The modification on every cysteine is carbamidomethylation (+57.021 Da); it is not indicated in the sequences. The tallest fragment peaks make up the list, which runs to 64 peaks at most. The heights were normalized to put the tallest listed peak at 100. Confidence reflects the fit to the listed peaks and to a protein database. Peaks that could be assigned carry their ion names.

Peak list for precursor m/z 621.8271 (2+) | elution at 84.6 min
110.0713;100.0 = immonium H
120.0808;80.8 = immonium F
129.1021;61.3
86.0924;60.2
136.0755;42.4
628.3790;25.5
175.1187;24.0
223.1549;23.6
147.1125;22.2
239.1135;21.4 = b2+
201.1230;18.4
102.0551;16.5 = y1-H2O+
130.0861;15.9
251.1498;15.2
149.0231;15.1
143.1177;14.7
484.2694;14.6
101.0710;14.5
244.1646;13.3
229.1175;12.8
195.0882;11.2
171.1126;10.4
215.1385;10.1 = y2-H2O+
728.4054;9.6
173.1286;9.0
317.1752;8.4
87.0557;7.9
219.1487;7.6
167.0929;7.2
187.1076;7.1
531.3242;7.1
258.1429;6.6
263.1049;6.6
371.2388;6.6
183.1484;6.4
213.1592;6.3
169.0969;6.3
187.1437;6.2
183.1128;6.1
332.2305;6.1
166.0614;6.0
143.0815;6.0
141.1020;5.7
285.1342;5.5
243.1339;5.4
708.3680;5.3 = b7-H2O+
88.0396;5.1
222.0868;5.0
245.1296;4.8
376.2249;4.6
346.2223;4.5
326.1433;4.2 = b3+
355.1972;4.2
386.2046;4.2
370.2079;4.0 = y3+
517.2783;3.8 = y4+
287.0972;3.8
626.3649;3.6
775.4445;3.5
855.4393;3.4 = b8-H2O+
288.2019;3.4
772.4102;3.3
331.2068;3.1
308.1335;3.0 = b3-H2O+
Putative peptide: THSVSLTFHLT (good)
PTMs: none
Formula: C56H87N15O17
Matched intensity: 29%
Bonds covered: 4 of 10
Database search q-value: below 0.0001
Protein match: Uncharacterized protein (A0A5K4FA10)
Protein positions: 80-90
Measured neutral mass: 1241.640 Da

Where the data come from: Source organism: Schistosoma mansoni. The protease used was trypsin.